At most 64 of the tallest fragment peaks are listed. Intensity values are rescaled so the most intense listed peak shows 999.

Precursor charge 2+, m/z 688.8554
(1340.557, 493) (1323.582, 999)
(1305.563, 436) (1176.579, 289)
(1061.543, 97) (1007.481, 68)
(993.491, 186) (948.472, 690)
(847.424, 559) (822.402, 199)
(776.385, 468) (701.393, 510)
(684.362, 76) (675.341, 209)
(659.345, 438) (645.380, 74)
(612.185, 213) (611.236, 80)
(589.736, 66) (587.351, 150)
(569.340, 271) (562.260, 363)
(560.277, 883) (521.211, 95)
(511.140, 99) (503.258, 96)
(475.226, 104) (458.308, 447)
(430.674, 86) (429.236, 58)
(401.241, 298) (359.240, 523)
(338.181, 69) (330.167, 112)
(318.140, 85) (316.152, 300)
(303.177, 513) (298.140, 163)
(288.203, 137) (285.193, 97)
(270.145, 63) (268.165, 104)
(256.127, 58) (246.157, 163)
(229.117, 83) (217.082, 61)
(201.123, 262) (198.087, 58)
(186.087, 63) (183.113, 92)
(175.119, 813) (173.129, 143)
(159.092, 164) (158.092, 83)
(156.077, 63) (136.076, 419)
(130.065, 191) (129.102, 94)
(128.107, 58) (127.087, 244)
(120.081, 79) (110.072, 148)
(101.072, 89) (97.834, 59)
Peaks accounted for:
ion	m/z
y(1)	175.119
y(9)	948.472
y(8)	847.424
y(2)	303.177
y(7)	776.385
y(5)	562.260
b(3)	316.152
a(4)	401.241
y(11)	1176.579
b(2)	201.123
y(6)	675.341
b(3)-H2O	298.140
a(2)	173.129
internal TDL	330.167
y(4)	475.226
y(10)	1061.543
b(2)-H2O	183.113
immonium Q	101.072
y(1)-NH3	158.092
b(7)-H2O	684.362
y(6)++	338.181
b(4)	429.236
Best hit: VTDLTATLSGDQR
Confidence: very high
Precursor mass error: +1.4 ppm
Intensity explained: 40%
Cleavages seen: 10 of 12
Measured neutral mass: 1375.696 Da

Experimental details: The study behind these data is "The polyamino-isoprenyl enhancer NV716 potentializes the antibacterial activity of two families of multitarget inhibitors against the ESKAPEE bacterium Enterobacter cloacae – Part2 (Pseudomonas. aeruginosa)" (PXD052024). The specimen is from Pseudomonas aeruginosa BWHPSA046. The sample was digested using trypsin. Measurements were performed with Q Exactive Plus as the instrument. The peak lists were processed by MaxQuant, which moves fragments of known charge to their 1+ m/z.